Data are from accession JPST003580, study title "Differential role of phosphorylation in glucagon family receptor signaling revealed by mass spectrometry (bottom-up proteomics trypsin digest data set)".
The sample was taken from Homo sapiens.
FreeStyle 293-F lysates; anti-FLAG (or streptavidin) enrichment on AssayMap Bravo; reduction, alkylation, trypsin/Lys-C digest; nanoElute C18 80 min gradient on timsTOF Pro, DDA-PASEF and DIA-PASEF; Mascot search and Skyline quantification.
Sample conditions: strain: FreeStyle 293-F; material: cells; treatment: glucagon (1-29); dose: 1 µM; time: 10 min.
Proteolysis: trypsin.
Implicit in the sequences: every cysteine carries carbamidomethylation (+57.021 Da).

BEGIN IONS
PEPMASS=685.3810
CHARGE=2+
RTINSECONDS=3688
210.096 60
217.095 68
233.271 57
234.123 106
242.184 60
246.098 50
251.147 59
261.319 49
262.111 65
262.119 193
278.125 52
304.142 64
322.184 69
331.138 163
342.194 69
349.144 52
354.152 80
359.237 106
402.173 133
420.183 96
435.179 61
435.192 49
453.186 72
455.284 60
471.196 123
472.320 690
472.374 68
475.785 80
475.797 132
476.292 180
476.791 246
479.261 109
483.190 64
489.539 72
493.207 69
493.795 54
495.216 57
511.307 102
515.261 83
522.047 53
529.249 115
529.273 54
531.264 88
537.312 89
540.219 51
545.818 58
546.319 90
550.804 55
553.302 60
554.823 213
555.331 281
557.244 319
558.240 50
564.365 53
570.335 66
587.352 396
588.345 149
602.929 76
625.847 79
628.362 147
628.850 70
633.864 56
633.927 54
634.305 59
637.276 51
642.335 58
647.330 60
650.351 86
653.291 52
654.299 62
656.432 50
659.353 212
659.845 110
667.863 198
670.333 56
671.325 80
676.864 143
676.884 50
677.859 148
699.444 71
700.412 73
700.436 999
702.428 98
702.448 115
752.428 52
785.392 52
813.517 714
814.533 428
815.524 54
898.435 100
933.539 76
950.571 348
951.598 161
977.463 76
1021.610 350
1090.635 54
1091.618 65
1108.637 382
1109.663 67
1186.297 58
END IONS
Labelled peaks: y3+ +LAR (359.24); y4+ +L (472.32); y5+ +D (587.35); y6+ +L (700.44); y7+ +L (813.52); y8+ +H (950.57); y8++ (475.80); y9+ +A (1021.61); y9++ (511.31); y10+ +S (1108.64); y10++ (554.82); y11++ +F (628.36); b2+ +NF (262.12); b3+ +S (349.14); b4+ +A (420.18); b5+ +H (557.24); b6+ +L (670.33); b8+ +LD (898.44); y8-NH3+ (933.54); y10-H2O+ (1090.64); y10-NH3+ (1091.62); y10-H2O++ (545.82); y10-NH3++ (546.32); b3-H2O+ (331.14); b4-H2O+ (402.17); b5-NH3+ (540.22); b6-NH3+ (653.29); a2+ (234.12); a5+ (529.25); a6+ (642.34); parent-NH3++ (676.86); int HL (251.15); int AHL (322.18); int LLDL (455.28); int HLLD (479.26)
ID: NFSAHLLDLLAR - 0.99
Formula: C62H100N18O17 | Monoisotopic mass: 1368.7514 Da | Explained intensity: 54% | Cleavages seen: 9 of 11 | Taxon: Homo sapiens | Measured neutral mass: 1368.747 Da | Order taken from the database: L10-R12